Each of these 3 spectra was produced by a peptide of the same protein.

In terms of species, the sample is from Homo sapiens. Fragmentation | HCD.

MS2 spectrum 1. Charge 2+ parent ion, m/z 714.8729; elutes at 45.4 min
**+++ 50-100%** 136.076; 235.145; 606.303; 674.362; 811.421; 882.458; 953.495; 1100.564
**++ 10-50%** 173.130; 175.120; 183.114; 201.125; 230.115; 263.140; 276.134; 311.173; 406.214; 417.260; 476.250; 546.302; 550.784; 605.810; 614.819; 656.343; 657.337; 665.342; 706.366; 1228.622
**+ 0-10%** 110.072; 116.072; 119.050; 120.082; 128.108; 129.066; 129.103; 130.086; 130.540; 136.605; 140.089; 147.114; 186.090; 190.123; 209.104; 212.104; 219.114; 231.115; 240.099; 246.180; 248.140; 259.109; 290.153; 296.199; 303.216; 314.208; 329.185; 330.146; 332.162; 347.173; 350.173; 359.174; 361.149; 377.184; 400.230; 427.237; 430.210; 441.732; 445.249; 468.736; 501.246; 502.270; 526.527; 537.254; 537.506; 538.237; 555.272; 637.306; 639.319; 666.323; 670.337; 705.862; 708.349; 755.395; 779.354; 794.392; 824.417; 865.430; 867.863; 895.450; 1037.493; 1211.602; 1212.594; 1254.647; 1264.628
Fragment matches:
  175.120 y1 +R
  303.216 y2 +K
  417.260 y3 +N
  546.302 y4 +E
  674.362 y5 +Q
  811.421 y6 +H
  406.214 y6^2+
  882.458 y7 +A
  441.732 y7^2+
  953.495 y8 +A
  1100.564 y9 +F
  550.784 y9^2+
  1228.622 y10 +Q
  614.819 y10^2+
  665.342 y11^2+ +T
  201.125 b2 +VT
  329.185 b3 +Q
  476.250 b4 +F
  755.395 b7 +AAH
  400.230 y3-NH3
  657.337 y5-NH3
  794.392 y6-NH3
  468.736 y8-NH3^2+
  1211.602 y10-NH3
  605.810 y10-H2O^2+
  606.303 y10-NH3^2+
  183.114 b2-H2O
  311.173 b3-H2O
  865.430 b8-H2O
  173.130 a2
  705.862 precursor-H2O^2+
  706.366 precursor-NH3^2+
  209.104 internal AH
  212.104 internal TQ-H2O
  219.114 internal FA
  230.115 internal TQ
  248.140 internal QF-CO
  276.134 internal QF
  290.153 internal FAA
  347.173 internal QFA
  359.174 internal TQF-H2O
  377.184 internal TQF
  110.072 imm H
  120.082 imm F
Potential peptides: {"VTQFAAHQENKR": "99%"}

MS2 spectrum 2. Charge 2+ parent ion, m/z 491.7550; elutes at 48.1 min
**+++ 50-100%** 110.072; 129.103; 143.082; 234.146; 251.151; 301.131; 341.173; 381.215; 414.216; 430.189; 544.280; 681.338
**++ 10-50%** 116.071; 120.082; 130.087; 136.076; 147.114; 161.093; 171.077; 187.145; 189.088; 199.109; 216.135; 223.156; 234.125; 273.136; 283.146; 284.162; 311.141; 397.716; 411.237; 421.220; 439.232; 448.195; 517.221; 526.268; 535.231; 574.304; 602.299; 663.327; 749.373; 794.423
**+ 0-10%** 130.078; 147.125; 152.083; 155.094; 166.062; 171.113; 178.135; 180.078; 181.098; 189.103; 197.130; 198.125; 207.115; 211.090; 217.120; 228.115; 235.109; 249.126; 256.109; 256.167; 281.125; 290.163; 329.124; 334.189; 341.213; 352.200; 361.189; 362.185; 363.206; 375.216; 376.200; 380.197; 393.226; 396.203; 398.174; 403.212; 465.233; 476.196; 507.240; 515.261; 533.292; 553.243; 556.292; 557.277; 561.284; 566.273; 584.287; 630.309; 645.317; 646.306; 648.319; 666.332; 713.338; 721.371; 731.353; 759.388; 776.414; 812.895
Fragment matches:
  147.114 y1 +K
  234.146 y2 +S
  381.215 y3 +F
  544.280 y4 +Y
  681.338 y5 +H
  341.173 y5^2+
  794.423 y6 +L
  397.716 y6^2+
  189.088 b2 +ST
  439.232 b4 +LH
  602.299 b5 +Y
  129.103 y1-H2O
  130.087 y1-NH3
  216.135 y2-H2O
  217.120 y2-NH3
  363.206 y3-H2O
  526.268 y4-H2O
  663.327 y5-H2O
  776.414 y6-H2O
  171.077 b2-H2O
  284.162 b3-H2O
  421.220 b4-H2O
  584.287 b5-H2O
  731.353 b6-H2O
  161.093 a2
  411.237 a4
  574.304 a5
  207.115 internal FS-CO
  223.156 internal LH-CO
  235.109 internal FS
  251.151 internal LH
  273.136 internal HY-CO
  283.146 internal YF-CO
  301.131 internal HY
  311.141 internal YF
  334.189 internal TLH-H2O
  352.200 internal TLH
  398.174 internal YFS
  414.216 internal LHY
  515.261 internal TLHY
  535.231 internal HYFS
  561.284 internal LHYF
  110.072 imm H
  120.082 imm F
  136.076 imm Y
Potential peptides: {"STLHYFSK": "99%"}

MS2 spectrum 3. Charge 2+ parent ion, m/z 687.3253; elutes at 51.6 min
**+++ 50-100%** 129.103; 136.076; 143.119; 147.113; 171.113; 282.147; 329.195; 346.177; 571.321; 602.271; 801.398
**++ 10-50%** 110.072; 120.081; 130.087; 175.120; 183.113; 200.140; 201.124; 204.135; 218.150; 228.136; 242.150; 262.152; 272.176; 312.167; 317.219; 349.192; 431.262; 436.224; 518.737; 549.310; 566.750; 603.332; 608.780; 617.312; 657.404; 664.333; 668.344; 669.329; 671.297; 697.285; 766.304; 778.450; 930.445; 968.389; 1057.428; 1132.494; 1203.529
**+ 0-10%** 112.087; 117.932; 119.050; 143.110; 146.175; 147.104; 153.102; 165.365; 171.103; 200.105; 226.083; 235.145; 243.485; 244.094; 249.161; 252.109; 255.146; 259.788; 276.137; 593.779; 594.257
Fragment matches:
  147.113 y1 +K
  218.150 y2 +A
  349.192 y3 +M
  436.224 y4 +S
  549.310 y5 +L
  664.333 y6 +D
  801.398 y7 +H
  930.445 y8 +E
  1132.494 y10 +SN[+0.9840]
  566.750 y10^2+
  1203.529 y11 +A
  602.271 y11^2+
  171.113 b2 +GL
  242.150 b3 +A
  129.103 y1-H2O
  130.087 y1-NH3
  200.140 y2-H2O
  201.124 y2-NH3
  153.102 b2-H2O
  143.119 a2
  110.072 imm H
Potential peptides: {"GLASN[+0.9840]EHDLSMAK": "99%"}

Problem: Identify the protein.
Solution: DCC-interacting protein 13-beta (APPL2, Q8NEU8).

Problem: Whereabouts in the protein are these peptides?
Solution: STLHYFSK (84-91), GLASNEHDLSMAK (134-146), VTQFAAHQENKR (563-574).

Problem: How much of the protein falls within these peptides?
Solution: Covered: 33 of 664 residues = 5%.